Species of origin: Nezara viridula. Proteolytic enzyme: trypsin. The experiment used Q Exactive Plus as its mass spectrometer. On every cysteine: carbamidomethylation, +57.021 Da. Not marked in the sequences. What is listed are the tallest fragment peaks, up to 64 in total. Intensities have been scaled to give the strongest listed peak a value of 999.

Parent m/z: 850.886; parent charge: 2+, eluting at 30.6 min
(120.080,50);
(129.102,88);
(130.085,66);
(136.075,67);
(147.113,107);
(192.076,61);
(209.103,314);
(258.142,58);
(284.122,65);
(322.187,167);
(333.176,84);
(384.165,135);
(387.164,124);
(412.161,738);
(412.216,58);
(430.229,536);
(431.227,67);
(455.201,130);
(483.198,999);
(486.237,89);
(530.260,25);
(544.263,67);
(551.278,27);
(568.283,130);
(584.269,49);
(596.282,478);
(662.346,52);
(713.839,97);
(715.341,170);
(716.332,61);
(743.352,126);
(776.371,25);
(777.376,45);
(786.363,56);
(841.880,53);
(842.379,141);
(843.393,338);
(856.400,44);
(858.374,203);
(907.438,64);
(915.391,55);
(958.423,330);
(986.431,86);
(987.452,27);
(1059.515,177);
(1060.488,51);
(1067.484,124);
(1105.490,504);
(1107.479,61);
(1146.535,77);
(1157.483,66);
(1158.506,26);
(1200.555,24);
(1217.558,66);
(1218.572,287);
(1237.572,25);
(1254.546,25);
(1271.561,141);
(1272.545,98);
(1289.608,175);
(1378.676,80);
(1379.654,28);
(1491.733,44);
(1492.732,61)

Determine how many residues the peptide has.
Number of residues: 16.

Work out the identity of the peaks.
147.113 = y(1), 333.176 = y(3), 430.229 = y(4), 715.341 = y(7), 843.393 = y(9), 958.423 = y(10), 1105.490 = y(11), 1218.572 = y(12), 1289.608 = y(13), 713.839 = y(14)²⁺, 412.161 = b(3), 483.198 = b(4), 596.282 = b(5), 743.352 = b(6), 858.374 = b(7), 915.391 = b(8), 986.431 = b(9), 129.102 = y(1)-H2O, 130.085 = y(1)-NH3, 258.142 = y(2)-H2O, 412.216 = y(4)-H2O, 1200.555 = y(12)-H2O, 384.165 = a(3), 455.201 = a(4), 568.283 = a(5), 841.880 = parent-H2O²⁺, 842.379 = parent-NH3²⁺, 209.103 = internal-HA, 284.122 = internal-PGE, 322.187 = internal-HAL, 120.080 = imm F, 136.075 = imm Y

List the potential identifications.
* [Gln->pyro-Glu]-QYHALFDGAGNNPGEK | 99%

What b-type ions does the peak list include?
b3, b4, b5, b6, b7, b8 and b9.